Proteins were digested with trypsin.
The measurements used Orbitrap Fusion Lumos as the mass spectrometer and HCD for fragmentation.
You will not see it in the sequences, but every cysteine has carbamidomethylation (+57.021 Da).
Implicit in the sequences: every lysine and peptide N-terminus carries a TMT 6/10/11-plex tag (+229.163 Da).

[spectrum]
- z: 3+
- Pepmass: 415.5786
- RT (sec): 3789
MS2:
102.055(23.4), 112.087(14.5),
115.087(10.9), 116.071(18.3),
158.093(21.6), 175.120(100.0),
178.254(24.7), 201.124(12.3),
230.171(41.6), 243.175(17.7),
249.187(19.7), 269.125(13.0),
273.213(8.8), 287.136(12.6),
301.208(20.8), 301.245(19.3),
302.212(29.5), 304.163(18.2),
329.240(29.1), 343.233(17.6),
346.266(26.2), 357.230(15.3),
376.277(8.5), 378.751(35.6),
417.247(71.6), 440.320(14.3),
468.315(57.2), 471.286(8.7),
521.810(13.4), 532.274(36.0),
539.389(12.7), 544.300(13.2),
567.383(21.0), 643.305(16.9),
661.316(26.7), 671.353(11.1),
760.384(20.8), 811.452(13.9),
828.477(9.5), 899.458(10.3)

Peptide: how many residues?
It has 8 residues.

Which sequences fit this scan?
- VRVEDLER, very strong

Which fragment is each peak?
102.06 imm E, 112.09 imm R-NH3, 158.09 y(1)-NH3, 175.12 y(1), 230.17 whole tag, 243.18 b(2)^2, 287.14 y(2)-NH3, 301.25 a(1), 304.16 y(2), 329.24 b(1), 357.23 b(4)^2, 417.25 y(3), 468.32 b(2)-NH3, 471.29 b(6)^2, 532.27 y(4), 567.38 b(3)-NH3, 643.31 y(5)-H2O, 661.32 y(5), 760.38 y(6), 811.45 b(5)-NH3, 828.48 b(5), 899.46 y(7)-NH3

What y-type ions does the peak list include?
y1, y2, y3, y4, y5 and y6.

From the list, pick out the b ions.
b1, b2, b4, b5 and b6.